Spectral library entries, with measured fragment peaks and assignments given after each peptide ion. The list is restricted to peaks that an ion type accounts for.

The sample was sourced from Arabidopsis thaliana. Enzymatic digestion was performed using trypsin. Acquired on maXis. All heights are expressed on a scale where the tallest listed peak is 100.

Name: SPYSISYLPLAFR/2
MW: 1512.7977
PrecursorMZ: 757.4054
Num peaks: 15
330.14 16 b3-H2O+
348.15 38 b3+
417.18 43 b4-H2O+
435.19 20 b4+
530.26 34 b5-H2O+
548.28 14 b5+
603.36 47 y5+
617.28 9 b6-H2O+
635.30 16 b6+
699.42 16 y6-NH3+
716.45 29 y6+
879.51 43 y7+
966.54 100 y8+
1079.62 28 y9+
1329.72 26 y11+
Estimated probability: 0.99

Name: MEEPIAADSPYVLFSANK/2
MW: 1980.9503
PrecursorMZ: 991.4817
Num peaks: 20
261.09 17 b2+
390.13 43 b3+
419.22 31 y4+
468.24 10 internal PIAAD
487.19 20 b4+
566.29 20 y5+
600.27 21 b5+
671.31 24 b6+
679.38 19 y6+
742.34 37 b7+
796.92 100 y15++
857.36 13 b8+
861.44 24 y16++
944.41 10 b9+
1038.56 32 y9+
1125.59 26 y10+
1240.62 50 y11+
1311.66 86 y12+
1382.69 51 y13+
1592.83 11 y15+
Estimated probability: 0.99